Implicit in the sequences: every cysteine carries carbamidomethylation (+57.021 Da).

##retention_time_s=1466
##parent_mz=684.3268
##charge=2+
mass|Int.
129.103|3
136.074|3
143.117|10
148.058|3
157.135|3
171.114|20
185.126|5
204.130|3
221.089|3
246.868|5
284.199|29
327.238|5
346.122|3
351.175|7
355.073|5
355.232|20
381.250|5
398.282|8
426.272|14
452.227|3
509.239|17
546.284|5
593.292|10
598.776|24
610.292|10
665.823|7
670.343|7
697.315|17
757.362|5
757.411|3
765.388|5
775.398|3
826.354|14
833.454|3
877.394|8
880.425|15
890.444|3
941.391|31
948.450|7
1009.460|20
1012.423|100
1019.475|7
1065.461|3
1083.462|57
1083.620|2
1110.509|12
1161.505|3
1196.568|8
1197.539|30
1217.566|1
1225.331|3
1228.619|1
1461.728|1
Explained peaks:
y7 765.388
y8 +D 880.425
y9 +E 1009.460
y10 +T 1110.509
y11 +S 1197.539
b2 +AV 171.114
a2 143.117
Call: AVSTEDATAFAER
Est. probability: 95%
Modified residues: none | Formula: C57H90N16O23 | Theoretical neutral mass: 1366.6365 Da | Matched intensity: 19% | Backbone bonds with an ion: 5 of 12 | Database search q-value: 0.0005 | Order not shown by the fragments: A1-V2, A7-R13
Probable second peptide in the scan: GILAADESTGTM(ox)GK [z=2] - b3 284.199, b4 355.232, b5 426.272, y5 509.239, y6 610.292, b7 670.343, y7 697.315, y9 941.391, y10 1012.423, y11 1083.462

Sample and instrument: The sample comes from Actinidia chinensis. EVs pelleted by ultracentrifugation (100000 g) from germination medium, lysed in RIPA, S-trap trypsin digestion, RP-HPLC (C18 microflow) on TripleTOF 6600+, data-dependent acquisition (Top 30). Experimental condition: material: extracellular vesicles from pollen; treatment: germinated pollen; medium: germination medium (10% sucrose, boric acid, calcium nitrate). The digestion used trypsin. Instrument | TripleTOF 6600.